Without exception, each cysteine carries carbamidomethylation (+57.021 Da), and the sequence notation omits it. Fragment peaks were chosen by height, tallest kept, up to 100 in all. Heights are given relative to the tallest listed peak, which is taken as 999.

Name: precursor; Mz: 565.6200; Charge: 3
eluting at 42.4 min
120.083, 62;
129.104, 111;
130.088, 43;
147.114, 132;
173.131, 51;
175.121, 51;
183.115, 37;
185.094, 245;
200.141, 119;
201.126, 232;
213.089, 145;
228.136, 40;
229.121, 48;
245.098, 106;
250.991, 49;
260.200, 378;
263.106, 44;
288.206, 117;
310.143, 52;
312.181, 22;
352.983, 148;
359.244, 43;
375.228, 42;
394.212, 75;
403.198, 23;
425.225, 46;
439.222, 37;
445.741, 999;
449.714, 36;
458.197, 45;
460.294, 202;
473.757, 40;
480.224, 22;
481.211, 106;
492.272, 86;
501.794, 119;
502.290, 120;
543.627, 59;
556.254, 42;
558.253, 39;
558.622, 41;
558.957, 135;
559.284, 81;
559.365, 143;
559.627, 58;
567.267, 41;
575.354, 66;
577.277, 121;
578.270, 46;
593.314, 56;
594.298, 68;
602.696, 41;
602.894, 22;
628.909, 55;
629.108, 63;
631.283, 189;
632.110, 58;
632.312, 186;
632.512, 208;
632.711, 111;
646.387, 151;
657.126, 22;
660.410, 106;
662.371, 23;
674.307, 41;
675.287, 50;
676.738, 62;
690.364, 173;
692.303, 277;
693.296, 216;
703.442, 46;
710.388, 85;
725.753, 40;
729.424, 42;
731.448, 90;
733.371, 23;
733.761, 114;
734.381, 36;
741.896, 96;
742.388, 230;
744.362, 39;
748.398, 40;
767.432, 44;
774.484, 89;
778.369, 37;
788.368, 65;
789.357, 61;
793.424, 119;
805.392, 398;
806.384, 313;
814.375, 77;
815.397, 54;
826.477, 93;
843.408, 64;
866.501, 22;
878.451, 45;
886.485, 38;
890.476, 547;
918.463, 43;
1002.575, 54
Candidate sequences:
1) DPPNGPNLPM(+15.99)ATVDIK (99%)
Modifications: oxidation on M10; Elemental formula: C73H119N19O25S; Calculated monoisotopic mass: 1693.8345 Da; Error: +2.2 ppm; Protein: Actin nucleation-promoting factor WASL (WASL, O00401); Location: 150-165; Taxon: Homo sapiens; Observed mass: 1693.838 Da
Peak identities:
129.104 → y1-H2O
130.088 → y1-NH3
147.114 → y1
185.094 → a2
213.089 → b2
260.200 → y2
310.143 → b3
375.228 → y3
445.741 → y8^2+
480.224 → int. PNGPN
481.211 → b5
577.277 → int. PPNGPN
593.314 → int. PNGPNL
631.283 → int. PM(+15.99)ATVD
646.387 → y6
675.287 → b7-NH3
692.303 → b7
729.424 → y7-CH4SO
741.896 → y14^2+
788.368 → b8-NH3
793.424 → y7
805.392 → b8
826.477 → y8-CH4SO
890.476 → y8

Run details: This sample is of Homo sapiens origin. Proteolysis: trypsin. Tandem mass spectra were obtained by HCD.